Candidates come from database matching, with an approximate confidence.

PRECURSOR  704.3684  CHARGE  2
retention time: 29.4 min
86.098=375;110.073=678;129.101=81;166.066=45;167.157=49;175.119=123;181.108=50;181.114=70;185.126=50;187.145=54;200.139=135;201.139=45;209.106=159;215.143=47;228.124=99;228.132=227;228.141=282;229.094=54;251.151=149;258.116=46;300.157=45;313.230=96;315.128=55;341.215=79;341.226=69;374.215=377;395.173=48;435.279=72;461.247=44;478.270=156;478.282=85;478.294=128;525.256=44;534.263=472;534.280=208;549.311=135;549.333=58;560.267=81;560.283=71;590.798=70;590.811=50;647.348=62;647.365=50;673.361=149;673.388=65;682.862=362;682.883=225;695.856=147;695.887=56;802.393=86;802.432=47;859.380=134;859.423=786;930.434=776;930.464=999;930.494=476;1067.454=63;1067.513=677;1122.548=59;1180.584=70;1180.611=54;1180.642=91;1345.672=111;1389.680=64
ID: TLATLEEAGFEAR
Confidence in the match: 50%
Runners-up: anything else, 50%
Measured neutral mass: 1406.722 Da
Annotated peaks:
- imm L/I, 86.098
- y1, 175.119
- a2, 187.145
- b2, 215.143
- parent-NH3^2+, 695.856
- y10, 1122.548

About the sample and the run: Taxonomy: Streptomyces globisporus. Conditions of this sample: material: mycelium; setting: rhizosphere isolate of wild medicinal plants; medium: ISP-4 broth; time: 3 days growth; extract: intracellular proteins, tryptic digest. Protein digestion was performed with trypsin. MS/MS acquired on TripleTOF 5600.